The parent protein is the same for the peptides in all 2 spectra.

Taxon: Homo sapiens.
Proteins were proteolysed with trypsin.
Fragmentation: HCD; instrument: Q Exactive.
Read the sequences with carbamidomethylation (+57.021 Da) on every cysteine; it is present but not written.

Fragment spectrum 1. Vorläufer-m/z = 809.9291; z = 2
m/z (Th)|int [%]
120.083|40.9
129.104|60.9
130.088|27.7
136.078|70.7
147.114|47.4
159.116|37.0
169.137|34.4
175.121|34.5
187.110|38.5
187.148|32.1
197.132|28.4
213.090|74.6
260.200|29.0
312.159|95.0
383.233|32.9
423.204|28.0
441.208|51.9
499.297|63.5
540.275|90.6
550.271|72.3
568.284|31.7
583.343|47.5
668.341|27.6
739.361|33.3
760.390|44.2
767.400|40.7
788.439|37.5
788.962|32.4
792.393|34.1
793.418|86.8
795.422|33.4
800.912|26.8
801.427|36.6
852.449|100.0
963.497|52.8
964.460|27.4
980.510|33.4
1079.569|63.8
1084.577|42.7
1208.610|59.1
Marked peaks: 147.114 -> y1 +K; 260.200 -> y2 +L; 583.343 -> y4 +WH; 795.422 -> y6 +PD; 852.449 -> y7 +G; 980.510 -> y8 +Q; 1079.569 -> y9 +V; 1208.610 -> y10 +E; 760.390 -> y13^2 +PDV; 197.132 -> b2 +VP; 312.159 -> b3 +D; 540.275 -> b5 +VE; 767.400 -> b7 +VQ; 129.104 -> y1-H2O; 130.088 -> y1-NH3; 169.137 -> a2; 800.912 -> prec-H2O^2; 213.090 -> internal-PD
Proposed sequence: VPDVEVQGPDWHLK
Est. probability: 0.99
Next best: none in contention

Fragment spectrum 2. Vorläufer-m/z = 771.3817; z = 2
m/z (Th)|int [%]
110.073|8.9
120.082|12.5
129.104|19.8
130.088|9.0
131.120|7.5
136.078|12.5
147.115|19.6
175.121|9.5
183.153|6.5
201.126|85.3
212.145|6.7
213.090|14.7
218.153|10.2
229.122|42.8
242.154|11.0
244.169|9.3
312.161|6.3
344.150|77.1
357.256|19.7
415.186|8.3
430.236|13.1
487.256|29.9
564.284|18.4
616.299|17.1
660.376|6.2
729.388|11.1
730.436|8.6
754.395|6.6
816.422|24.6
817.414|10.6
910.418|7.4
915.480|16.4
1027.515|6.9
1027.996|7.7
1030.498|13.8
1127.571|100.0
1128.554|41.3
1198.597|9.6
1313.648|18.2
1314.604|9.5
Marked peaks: 147.115 -> y1 +K; 218.153 -> y2 +A; 430.236 -> y4 +PD; 487.256 -> y5 +G; 616.299 -> y6 +E; 729.388 -> y7 +I; 816.422 -> y8 +S; 915.480 -> y9 +V; 1127.571 -> y11 +PD; 564.284 -> y11^2; 1198.597 -> y12 +A; 1313.648 -> y13 +D; 229.122 -> b2 +DI; 344.150 -> b3 +D; 415.186 -> b4 +A; 129.104 -> y1-H2O; 130.088 -> y1-NH3; 201.126 -> a2; 213.090 -> internal-PD; 312.161 -> internal-PDV
Proposed sequence: DIDAPDVSIEGPDAK
Est. probability: 0.99
Next best: none in contention

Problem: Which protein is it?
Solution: Neuroblast differentiation-associated protein AHNAK (AHNAK, Q09666).